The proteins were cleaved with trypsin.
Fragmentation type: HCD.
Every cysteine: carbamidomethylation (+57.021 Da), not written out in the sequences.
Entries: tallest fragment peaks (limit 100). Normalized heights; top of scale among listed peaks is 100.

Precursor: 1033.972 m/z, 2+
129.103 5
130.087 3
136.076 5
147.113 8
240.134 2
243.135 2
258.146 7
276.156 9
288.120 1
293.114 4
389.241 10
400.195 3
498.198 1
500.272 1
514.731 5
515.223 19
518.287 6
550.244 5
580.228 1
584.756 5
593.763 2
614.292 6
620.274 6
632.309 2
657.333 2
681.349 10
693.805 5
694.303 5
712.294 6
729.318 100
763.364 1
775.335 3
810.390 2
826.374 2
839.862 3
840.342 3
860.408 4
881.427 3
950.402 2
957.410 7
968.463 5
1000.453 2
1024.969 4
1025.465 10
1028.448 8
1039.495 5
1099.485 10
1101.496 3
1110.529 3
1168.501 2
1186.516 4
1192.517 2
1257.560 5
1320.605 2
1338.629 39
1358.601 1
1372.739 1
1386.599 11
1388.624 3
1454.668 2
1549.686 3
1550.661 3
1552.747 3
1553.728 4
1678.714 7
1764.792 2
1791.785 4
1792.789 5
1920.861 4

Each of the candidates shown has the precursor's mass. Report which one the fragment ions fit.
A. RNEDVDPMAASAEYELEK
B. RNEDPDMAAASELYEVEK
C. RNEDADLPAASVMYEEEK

A: RNEDVDPMAASAEYELEK. b and y ion matches: 30 for A, 7 for B and 7 for C.

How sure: almost certain
Ion assignments: 729.32 = b6, 1338.63 = y12, 515.22 = b4, 1386.60 = b13, 389.24 = y3, 1099.49 = b10, 1025.47 = precursor-NH3++, 681.35 = y5, 276.16 = y2, 147.11 = y1, 1028.45 = b9, 258.15 = y2-H2O, 1678.71 = b15, 957.41 = b8, 614.29 = b5, 712.29 = b6-NH3, 620.27 = b12-H2O++, 518.29 = y4, 1257.56 = b12, 1039.50 = y9, 968.46 = y8, 694.30 = b13++ M+1, 129.10 = y1-H2O, 584.76 = b11-H2O++, 136.08 = imm. Y, 550.24 = b10++, 514.73 = b9++, 693.81 = b13++, 1792.79 = b16 M+1, 1186.52 = b11, 1024.97 = precursor-H2O++, 293.11 = internal-EY, 1791.79 = b16, 130.09 = y1-NH3, 775.34 = b14++, 1110.53 = y10, 839.86 = b15++, 881.43 = y7, 400.20 = b3, 810.39 = y6, 826.37 = b7, 593.76 = b11++, 1168.50 = b11-H2O, 1320.61 = y12-H2O, 1000.45 = a9, 243.14 = internal-EL, 1358.60 = a13, 500.27 = y4-H2O, 498.20 = b4-NH3, 288.12 = internal-SAE